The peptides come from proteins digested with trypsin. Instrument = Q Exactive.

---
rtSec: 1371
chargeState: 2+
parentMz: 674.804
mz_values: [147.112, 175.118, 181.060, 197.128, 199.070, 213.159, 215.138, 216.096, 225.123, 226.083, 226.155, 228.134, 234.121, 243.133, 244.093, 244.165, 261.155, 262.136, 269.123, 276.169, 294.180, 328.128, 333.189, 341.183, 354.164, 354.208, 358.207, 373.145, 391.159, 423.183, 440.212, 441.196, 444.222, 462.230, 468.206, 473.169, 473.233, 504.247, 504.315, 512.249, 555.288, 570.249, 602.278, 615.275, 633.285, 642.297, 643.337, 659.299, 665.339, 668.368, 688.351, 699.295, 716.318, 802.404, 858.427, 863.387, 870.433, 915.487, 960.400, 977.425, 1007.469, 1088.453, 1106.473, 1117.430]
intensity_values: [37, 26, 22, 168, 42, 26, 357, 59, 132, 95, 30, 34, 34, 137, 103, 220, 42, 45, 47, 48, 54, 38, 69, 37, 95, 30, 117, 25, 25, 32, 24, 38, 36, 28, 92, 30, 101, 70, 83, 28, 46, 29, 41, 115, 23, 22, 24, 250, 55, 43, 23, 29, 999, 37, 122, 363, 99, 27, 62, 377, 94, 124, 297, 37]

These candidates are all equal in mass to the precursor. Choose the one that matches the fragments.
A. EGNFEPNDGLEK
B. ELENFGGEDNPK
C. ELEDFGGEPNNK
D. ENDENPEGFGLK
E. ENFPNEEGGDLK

B: ELENFGGEDNPK.

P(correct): 99%
Peaks accounted for:
716.318,y7
977.425,y9
863.387,y8
215.138,a2
1106.473,y10
659.299,y6
244.165,y2
243.133,b2
225.123,b2-H2O
1088.453,y10-H2O
358.207,y3
615.275,b5-H2O
244.093,internal EN
473.233,y4
226.083,internal EN-H2O
354.164,b3-H2O
468.206,b4-H2O
504.247,internal LENF
960.400,y9-NH3
216.096,internal EN-CO
602.278,y5
341.183,y3-NH3
147.112,y1
226.155,y2-H2O
699.295,y7-NH3
391.159,internal ENF
633.285,b5